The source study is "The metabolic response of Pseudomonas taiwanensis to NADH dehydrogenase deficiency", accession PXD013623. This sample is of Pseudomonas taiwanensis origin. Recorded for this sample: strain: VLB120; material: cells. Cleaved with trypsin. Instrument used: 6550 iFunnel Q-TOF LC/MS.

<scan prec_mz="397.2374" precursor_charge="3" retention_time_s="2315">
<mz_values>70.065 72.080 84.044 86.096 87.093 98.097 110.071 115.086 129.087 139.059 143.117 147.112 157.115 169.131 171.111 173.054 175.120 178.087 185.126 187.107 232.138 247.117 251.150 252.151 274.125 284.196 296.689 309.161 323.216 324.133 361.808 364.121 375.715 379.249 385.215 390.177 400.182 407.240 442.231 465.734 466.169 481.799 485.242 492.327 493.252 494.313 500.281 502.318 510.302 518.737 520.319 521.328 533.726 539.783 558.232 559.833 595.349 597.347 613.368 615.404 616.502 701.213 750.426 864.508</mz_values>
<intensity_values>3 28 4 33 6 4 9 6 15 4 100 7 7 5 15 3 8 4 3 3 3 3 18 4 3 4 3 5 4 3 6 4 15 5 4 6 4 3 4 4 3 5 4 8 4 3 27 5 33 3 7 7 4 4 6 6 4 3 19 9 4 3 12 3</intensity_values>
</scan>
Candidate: AVGVLHLPLDR
Confidence in the match: 99%
Lower-ranked matches: n/a
Mods: none | Calculated mass: 1188.6979 Da | Explained intensity: 61% | Bond coverage: 7 of 10 | Precursor neutral mass: 1188.690 Da
Peak assignments:
m/z 70.065: immonium P
m/z 72.080: immonium V
m/z 86.096: immonium L/I
m/z 110.071: immonium H
m/z 143.117: a2
m/z 171.111: b2
m/z 175.120: y1
m/z 251.150: LH internal
m/z 375.715: y6^2+
m/z 385.215: y3-18
m/z 407.240: GVLH internal
m/z 481.799: y8^2+
m/z 500.281: y4
m/z 510.302: y9^2+
m/z 559.833: y10^2+
m/z 595.349: y5-18
m/z 613.368: y5
m/z 750.426: y6